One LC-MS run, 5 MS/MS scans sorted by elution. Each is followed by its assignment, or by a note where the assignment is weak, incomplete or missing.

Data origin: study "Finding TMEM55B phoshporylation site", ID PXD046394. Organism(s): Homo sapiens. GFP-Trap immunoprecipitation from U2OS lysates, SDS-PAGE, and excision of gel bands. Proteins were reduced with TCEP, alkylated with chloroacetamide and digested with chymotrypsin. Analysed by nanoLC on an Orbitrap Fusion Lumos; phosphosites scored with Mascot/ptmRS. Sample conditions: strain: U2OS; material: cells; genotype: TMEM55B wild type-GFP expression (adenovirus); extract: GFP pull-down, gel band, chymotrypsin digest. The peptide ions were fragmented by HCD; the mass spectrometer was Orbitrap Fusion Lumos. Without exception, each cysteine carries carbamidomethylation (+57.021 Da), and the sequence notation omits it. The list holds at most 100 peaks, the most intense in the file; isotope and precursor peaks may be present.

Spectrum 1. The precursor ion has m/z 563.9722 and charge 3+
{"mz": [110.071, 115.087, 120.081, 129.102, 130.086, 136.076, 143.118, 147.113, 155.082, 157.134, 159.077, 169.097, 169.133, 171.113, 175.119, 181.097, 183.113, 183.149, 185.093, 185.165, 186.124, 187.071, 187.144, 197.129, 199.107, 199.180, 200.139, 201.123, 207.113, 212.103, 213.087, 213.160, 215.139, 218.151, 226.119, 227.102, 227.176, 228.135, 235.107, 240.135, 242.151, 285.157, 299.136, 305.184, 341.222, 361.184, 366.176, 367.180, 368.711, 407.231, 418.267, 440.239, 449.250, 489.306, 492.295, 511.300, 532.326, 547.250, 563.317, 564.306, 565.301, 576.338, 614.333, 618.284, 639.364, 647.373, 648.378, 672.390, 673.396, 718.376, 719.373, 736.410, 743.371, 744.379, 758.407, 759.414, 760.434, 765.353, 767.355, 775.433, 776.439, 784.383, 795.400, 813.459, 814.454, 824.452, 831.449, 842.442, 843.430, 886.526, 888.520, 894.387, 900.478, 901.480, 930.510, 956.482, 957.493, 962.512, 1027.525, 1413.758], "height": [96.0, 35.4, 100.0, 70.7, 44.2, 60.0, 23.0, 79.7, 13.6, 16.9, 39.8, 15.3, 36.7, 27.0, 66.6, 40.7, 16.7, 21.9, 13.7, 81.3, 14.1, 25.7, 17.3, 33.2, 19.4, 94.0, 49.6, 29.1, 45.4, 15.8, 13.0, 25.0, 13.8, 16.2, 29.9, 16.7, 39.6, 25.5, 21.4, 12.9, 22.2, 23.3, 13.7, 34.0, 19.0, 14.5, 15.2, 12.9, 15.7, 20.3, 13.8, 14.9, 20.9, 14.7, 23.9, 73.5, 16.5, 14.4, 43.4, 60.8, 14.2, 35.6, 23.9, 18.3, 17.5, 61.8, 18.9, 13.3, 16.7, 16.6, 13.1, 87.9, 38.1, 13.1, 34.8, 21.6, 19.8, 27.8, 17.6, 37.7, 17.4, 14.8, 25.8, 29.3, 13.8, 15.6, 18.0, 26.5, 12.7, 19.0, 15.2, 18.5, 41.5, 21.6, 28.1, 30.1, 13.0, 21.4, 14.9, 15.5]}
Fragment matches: y1-H2O at 129.102; y1-NH3 at 130.086; y1 at 147.113; a2 at 185.165; y2-H2O at 200.139; y2-NH3 at 201.123; b2 at 213.160; y2 at 218.151; y3 at 305.184; y4 at 418.267; y5 at 489.306; y6 at 576.338; y7 at 647.373; y7 13C at 648.378; y8-NH3 at 758.407; y8-NH3 13C at 759.414; y8 at 775.433; y8 13C at 776.439; b9-H2O at 784.383; y9 at 888.520
Potential peptides: {"VIDGTSGATLQASALSAK": "99%"}
Mods: none
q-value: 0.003
Organism: Homo sapiens

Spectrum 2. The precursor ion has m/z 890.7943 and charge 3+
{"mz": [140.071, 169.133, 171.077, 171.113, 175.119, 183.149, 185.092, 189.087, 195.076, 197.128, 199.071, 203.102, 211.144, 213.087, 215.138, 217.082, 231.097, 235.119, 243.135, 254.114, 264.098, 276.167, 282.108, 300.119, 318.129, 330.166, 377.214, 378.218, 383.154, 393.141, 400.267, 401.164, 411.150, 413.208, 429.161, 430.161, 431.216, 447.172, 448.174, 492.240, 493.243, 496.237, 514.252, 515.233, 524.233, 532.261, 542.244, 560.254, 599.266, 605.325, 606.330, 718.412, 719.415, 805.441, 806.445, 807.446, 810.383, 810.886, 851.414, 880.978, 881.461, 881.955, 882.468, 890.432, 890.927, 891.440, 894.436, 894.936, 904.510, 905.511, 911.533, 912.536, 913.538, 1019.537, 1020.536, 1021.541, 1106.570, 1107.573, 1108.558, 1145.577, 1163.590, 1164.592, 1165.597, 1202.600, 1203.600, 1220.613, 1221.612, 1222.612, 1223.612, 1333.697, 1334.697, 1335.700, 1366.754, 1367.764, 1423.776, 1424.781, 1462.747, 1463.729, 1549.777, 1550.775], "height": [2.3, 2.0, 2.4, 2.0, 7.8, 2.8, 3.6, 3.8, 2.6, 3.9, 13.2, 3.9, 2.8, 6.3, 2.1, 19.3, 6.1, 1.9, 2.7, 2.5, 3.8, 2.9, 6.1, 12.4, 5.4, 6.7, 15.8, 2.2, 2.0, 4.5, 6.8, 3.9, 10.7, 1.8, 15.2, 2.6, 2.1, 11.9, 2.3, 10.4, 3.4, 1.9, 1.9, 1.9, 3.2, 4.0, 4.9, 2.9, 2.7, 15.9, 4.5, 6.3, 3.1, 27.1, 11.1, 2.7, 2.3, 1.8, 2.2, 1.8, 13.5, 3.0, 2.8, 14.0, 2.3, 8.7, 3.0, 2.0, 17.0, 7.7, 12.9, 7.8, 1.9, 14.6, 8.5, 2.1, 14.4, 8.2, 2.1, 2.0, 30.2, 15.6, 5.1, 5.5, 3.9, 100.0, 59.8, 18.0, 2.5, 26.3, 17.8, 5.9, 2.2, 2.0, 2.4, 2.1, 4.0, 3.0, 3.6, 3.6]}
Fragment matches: a2 at 169.133; y1 at 175.119; b2 at 197.128; y15 2+ at 810.383; y15 2+ 13C at 810.886; y17 2+ at 894.436; y17 2+ 13C at 894.936; y12-CH4SO at 1220.613; y12-CH4SO 13C at 1221.612; y12-CH4SO 13C2 at 1222.612; y12-CH4SO 13C3 at 1223.612
Potential peptides: {"VPLTAVAVMPAPHTSITM[Oxidation]ASSDSTLR selected as M+1": "55%"}

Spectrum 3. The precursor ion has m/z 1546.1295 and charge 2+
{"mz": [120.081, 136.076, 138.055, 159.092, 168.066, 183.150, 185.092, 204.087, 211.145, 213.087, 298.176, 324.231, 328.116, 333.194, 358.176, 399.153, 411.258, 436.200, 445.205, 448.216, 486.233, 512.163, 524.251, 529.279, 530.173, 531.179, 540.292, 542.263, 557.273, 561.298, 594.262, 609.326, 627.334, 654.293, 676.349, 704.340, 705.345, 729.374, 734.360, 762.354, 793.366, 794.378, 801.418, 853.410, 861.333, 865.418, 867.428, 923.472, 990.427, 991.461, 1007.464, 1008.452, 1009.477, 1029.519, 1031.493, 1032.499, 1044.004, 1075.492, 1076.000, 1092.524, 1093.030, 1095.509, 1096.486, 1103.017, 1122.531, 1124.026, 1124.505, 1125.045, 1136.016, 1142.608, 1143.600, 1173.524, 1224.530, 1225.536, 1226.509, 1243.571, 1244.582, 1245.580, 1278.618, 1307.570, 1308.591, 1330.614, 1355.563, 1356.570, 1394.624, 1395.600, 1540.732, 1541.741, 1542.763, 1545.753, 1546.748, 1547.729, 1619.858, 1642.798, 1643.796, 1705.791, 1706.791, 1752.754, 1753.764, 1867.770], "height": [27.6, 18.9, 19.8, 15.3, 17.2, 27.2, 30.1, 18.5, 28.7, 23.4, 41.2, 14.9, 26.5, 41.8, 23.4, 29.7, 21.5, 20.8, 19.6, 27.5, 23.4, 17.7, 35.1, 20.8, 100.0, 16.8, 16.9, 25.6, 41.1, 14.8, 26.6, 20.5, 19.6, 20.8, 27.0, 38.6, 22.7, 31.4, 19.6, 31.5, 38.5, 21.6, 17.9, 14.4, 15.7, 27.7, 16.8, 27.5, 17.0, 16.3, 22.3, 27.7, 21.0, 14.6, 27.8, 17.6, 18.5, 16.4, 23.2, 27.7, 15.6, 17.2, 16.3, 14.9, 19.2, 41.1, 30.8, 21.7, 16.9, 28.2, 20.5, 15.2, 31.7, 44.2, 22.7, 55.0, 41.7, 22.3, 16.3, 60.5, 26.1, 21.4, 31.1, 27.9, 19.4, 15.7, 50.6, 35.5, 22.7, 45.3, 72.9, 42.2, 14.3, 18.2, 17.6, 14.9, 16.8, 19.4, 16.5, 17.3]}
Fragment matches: imm. F at 120.081; imm. W at 159.092; y2 at 333.194; y3 at 448.216; y4 at 561.298; y8-NH3 at 990.427; y8 at 1007.464; y19 2+ at 1124.505; y10 at 1224.530; y10 13C at 1225.536; y11 at 1355.563; y11 13C at 1356.570
Potential peptides: {"SEPDDSDPFSFDGPEIMGCTGCQIDWK selected as M+1": "75%"}

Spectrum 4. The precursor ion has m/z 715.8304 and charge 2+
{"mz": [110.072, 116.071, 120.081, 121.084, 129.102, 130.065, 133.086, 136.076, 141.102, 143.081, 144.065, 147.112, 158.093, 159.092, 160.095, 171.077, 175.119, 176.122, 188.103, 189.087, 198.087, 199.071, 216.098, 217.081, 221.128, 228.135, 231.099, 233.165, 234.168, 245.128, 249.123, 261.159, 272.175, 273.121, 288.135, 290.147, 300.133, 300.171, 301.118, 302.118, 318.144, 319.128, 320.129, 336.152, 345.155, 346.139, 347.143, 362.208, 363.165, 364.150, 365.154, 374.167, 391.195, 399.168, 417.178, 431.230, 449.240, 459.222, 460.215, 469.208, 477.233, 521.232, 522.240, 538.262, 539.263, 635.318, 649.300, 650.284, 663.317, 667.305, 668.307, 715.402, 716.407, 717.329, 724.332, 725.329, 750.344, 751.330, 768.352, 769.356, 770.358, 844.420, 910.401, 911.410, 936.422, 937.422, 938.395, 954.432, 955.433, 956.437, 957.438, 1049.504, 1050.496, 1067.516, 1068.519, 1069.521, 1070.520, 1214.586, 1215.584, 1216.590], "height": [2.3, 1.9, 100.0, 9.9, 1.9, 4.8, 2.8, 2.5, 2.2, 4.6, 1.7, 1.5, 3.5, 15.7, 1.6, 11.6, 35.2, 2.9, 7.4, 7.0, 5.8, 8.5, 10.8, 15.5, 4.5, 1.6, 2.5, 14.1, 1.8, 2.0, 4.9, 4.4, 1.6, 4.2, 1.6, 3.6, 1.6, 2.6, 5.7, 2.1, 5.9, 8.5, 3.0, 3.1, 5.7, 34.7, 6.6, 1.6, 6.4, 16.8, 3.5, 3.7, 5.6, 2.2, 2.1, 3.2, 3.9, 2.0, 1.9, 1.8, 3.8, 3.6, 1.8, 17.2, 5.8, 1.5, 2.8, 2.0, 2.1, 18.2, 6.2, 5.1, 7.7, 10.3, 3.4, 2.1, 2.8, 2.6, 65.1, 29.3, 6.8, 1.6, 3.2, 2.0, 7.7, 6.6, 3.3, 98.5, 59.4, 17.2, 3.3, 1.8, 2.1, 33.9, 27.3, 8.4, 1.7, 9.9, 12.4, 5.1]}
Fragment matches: imm. F at 120.081; imm. F 13C at 121.084; y1-NH3 at 158.093; imm. W at 159.092; imm. W 13C at 160.095; y1 at 175.119; y1 13C at 176.122; a2 at 189.087; b2-H2O at 199.071; b2 at 217.081; int. TF-CO at 221.128; int. TE at 231.099; int. FL-CO at 233.165; int. FL-CO 13C at 234.168; int. TF at 249.123; int. FL at 261.159; int. LW-CO at 272.175; y2-NH3 at 273.121; int. WT at 288.135; y2 at 290.147; int. LW at 300.171; a3 at 336.152; b3-H2O at 346.139; b3-H2O 13C at 347.143; int. TFL at 362.208; b3 at 364.150; b3 13C at 365.154; y3-NH3 at 374.167; y3 at 391.195; int. WTE-H2O at 399.168; int. WTE at 417.178; a4 at 449.240; b4-H2O at 459.222; y7-NH3 2+ at 469.208; b4 at 477.233; y4-NH3 at 521.232; y4-NH3 13C at 522.240; y4 at 538.262; y4 13C at 539.263; a5 at 635.318; y5-H2O at 649.300; y5-NH3 at 650.284; b5 at 663.317; y5 at 667.305; y5 13C at 668.307; y6-H2O at 750.344; y6-NH3 at 751.330; y6 at 768.352; y6 13C at 769.356; y6 13C2 at 770.358; y7-H2O at 936.422; y7-H2O 13C at 937.422; y7 at 954.432; y7 13C at 955.433; y7 13C2 at 956.437; y7 13C3 at 957.438; y8-H2O at 1049.504; y8-NH3 at 1050.496; y8 at 1067.516; y8 13C at 1068.519; y8 13C2 at 1069.521; y8 13C3 at 1070.520; y9 at 1214.586; y9 13C at 1215.584; y9 13C2 at 1216.590
Potential peptides: {"N[Deamidated]TFLWTEFTDR": "95%"}
Mods: deamidation on N1
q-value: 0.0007
Organism: Homo sapiens

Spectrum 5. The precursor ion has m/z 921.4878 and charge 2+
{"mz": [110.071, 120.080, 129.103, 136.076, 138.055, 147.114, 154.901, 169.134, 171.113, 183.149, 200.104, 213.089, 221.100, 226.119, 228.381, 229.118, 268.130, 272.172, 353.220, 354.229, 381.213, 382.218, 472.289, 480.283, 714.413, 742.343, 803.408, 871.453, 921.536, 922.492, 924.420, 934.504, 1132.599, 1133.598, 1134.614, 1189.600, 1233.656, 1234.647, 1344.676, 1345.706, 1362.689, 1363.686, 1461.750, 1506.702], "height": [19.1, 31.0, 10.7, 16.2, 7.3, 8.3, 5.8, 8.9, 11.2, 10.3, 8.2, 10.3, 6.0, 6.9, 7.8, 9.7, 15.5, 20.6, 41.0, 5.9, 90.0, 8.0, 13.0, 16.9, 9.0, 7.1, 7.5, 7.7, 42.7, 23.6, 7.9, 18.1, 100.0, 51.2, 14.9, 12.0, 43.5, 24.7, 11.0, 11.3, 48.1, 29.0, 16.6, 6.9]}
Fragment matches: imm. Y at 136.076; int. GL at 171.113; int. VE at 229.118; b3 at 268.130; y2 at 272.172; a4 at 353.220; b4 at 381.213; b4 13C at 382.218; y4 at 472.289; b5 at 480.283; y6 at 714.413; y8 at 934.504; y10 at 1132.599; y10 13C at 1133.598; y11 at 1233.656; y12-H2O at 1344.676; y12 at 1362.689; y12 13C at 1363.686; y13 at 1461.750
Potential peptides: {"LD[Dehydrated]GLVETPTGYIESLPR": "70%"}